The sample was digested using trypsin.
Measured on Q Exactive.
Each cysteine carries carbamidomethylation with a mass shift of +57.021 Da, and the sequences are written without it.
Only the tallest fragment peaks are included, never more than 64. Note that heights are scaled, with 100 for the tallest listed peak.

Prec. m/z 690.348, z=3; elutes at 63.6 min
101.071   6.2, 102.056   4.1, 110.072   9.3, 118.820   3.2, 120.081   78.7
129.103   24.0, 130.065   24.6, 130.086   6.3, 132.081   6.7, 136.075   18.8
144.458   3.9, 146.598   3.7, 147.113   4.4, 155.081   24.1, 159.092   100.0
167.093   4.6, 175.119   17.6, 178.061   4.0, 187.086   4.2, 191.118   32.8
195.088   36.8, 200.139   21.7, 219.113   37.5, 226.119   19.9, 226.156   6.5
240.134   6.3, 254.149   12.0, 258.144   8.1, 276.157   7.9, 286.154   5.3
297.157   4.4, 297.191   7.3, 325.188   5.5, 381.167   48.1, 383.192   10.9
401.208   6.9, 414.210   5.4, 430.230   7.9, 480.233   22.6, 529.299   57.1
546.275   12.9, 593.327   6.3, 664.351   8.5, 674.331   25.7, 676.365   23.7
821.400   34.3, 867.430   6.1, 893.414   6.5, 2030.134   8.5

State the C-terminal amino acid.
Lysine, symbol K.

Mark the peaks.
147.11 is y1 | 276.16 is y2 | 529.30 is y5 | 676.37 is y6 | 195.09 is b2 | 381.17 is b3 | 480.23 is b4 | 593.33 is b5 | 297.16 is b5^2+ | 664.35 is b6 | 893.41 is b9 | 129.10 is y1-18 | 130.09 is y1-17 | 258.14 is y2-18 | 430.23 is y8-17^2+ | 167.09 is a2 | 155.08 is int. PG | 254.15 is int. PGV | 286.15 is int. WV | 383.19 is int. PGVE | 102.06 is imm E | 110.07 is imm H | 120.08 is imm F | 159.09 is imm W

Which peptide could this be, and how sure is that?
  GHWVIAGGDWNSLFPGVEK, probability 99%